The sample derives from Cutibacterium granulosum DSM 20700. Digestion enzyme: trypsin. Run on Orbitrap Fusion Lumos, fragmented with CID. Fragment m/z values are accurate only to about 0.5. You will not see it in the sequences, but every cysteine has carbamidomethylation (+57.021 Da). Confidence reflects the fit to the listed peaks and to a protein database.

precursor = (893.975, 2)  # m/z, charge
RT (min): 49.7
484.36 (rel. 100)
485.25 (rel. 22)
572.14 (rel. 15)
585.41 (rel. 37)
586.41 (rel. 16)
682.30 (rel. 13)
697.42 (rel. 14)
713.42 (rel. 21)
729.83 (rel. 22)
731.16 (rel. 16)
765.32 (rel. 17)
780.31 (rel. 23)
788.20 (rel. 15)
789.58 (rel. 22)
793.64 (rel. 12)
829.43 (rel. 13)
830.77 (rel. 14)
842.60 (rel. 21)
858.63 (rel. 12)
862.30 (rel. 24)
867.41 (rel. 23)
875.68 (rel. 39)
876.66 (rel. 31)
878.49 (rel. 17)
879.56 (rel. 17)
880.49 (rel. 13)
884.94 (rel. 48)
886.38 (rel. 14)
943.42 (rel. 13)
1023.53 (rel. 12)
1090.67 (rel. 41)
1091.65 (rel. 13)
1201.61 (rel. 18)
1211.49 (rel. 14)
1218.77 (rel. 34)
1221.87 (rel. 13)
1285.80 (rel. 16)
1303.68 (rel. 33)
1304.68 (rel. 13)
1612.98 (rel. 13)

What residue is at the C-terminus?
R = arginine.

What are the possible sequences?
LVDQLQTM(ox)EQTPLVR (confident)

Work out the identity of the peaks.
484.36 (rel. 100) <y4>
485.25 (rel. 22) <y4 M+1>
572.14 (rel. 15) <?>
585.41 (rel. 37) <y5>
586.41 (rel. 16) <y5 M+1>
682.30 (rel. 13) <?>
697.42 (rel. 14) <b6>
713.42 (rel. 21) <y6>
729.83 (rel. 22) <?>
731.16 (rel. 16) <?>
765.32 (rel. 17) <?>
780.31 (rel. 23) <?>
788.20 (rel. 15) <y13^2+>
789.58 (rel. 22) <?>
793.64 (rel. 12) <?>
829.43 (rel. 13) <?>
830.77 (rel. 14) <?>
842.60 (rel. 21) <y7>
858.63 (rel. 12) <?>
862.30 (rel. 24) <?>
867.41 (rel. 23) <?>
875.68 (rel. 39) <?>
876.66 (rel. 31) <?>
878.49 (rel. 17) <?>
879.56 (rel. 17) <?>
880.49 (rel. 13) <?>
884.94 (rel. 48) <p-H2O^2+>
886.38 (rel. 14) <?>
943.42 (rel. 13) <?>
1023.53 (rel. 12) <?>
1090.67 (rel. 41) <y9>
1091.65 (rel. 13) <y9 M+1>
1201.61 (rel. 18) <y10-NH3>
1211.49 (rel. 14) <?>
1218.77 (rel. 34) <y10>
1221.87 (rel. 13) <?>
1285.80 (rel. 16) <b11-H2O>
1303.68 (rel. 33) <b11>
1304.68 (rel. 13) <b11 M+1>
1612.98 (rel. 13) <b14>